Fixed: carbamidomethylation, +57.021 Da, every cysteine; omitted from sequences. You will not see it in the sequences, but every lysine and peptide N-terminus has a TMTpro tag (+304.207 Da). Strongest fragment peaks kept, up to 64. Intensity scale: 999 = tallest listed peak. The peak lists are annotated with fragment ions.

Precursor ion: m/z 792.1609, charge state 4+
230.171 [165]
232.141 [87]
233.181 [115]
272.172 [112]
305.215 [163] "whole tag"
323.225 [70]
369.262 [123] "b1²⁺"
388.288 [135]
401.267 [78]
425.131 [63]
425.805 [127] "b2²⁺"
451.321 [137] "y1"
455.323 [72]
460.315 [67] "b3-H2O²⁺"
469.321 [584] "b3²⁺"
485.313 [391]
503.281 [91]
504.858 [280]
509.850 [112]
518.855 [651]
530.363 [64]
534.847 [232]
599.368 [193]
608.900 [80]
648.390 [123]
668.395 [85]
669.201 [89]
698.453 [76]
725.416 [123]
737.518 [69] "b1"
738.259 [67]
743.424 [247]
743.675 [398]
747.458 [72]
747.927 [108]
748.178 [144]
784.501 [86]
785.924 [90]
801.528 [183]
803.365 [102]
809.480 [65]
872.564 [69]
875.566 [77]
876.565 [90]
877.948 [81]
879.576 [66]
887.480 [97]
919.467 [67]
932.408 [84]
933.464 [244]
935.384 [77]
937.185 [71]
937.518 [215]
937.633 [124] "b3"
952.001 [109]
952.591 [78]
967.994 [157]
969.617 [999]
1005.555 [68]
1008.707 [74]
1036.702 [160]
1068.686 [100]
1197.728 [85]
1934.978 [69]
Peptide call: KLSLENDIY[Phospho]EINLS[Phospho]QWK [moderate, 80%]

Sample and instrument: This one is from Homo sapiens. Sample conditions: material: cortical organoids. The proteins were cleaved with trypsin. Instrument = Orbitrap Fusion Lumos; fragmentation = HCD.